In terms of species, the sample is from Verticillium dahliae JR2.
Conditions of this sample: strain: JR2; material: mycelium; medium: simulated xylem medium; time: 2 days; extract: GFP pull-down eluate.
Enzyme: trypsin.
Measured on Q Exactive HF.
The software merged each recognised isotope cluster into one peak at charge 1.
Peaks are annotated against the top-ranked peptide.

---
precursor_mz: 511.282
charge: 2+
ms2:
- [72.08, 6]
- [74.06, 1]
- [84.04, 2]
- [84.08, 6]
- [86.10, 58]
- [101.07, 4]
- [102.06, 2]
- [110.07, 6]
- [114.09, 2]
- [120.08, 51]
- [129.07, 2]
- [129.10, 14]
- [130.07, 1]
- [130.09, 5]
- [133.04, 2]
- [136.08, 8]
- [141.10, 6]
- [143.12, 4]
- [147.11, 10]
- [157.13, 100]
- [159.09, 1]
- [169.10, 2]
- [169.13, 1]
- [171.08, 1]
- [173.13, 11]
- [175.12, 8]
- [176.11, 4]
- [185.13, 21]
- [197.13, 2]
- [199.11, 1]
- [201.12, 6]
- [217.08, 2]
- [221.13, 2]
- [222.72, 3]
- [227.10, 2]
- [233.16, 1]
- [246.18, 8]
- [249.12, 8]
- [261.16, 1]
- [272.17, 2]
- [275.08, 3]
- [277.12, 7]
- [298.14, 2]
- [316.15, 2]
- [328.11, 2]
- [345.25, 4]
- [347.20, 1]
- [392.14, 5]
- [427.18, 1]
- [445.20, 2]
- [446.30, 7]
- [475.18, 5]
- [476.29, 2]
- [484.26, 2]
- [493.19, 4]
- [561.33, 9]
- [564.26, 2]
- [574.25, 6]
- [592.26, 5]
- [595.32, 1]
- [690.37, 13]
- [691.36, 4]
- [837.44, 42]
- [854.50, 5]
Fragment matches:
147.11,y1+ +K
246.18,y2+ +V
345.25,y3+ +V
446.30,y4+ +T
561.33,y5+ +D
690.37,y6+ +E
837.44,y7+ +F
185.13,b2+ +AI
129.10,y1-H2O+
130.09,y1-NH3+
157.13,a2+
173.13,int(TV-CO)
201.12,int(TV)
217.08,int(DT)
233.16,int(IF-CO)
249.12,int(FE-CO)
261.16,int(IF)
277.12,int(FE)
298.14,int(DTV-H2O)
316.15,int(DTV)
392.14,int(FED)
493.19,int(FEDT)
72.08,V immonium
74.06,T immonium
84.04,E-H2O immonium
84.08,K-NH3 immonium
86.10,L/I immonium
102.06,E immonium
120.08,F immonium
Call: AIFEDTVVK, 99%
Mods: none
Cleavages seen: 7 of 8
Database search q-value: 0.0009